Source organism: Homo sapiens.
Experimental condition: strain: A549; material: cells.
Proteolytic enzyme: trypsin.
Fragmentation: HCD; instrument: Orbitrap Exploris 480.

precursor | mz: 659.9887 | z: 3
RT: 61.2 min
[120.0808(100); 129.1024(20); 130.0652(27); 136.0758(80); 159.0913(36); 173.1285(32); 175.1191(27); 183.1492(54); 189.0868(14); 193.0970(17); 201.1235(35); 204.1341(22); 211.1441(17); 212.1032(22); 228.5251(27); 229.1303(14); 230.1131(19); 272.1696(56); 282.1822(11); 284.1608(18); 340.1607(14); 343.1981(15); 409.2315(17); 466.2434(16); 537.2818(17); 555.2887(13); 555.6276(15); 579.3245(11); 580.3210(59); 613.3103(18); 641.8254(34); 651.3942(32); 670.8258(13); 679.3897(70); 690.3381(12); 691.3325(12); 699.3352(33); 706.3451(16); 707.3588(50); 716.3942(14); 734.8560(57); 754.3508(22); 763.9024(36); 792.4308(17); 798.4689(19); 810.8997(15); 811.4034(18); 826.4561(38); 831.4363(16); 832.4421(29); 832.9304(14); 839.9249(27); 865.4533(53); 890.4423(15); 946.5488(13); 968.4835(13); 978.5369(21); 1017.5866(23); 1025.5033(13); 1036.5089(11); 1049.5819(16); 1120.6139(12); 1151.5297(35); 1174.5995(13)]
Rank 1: AGTQIENIDEDFRDGLK[Carbamidomethyl] - speculative; AGTQIENIDEDFRD[Carbamidomethyl]GLK - speculative
Localization is not certain.
Observed mass: 1976.944 Da
What each peak is for the leading candidate: 120.08: F immonium | 204.13: y1 | 212.10: b3-18 | 230.11: b3 | 340.16: b4-18 | 754.35: y12^2 | 792.43: y6 | 810.90: y13^2 | 811.40: y13^2+i | 890.44: y7-17 | 1036.51: y8 | 1151.53: y9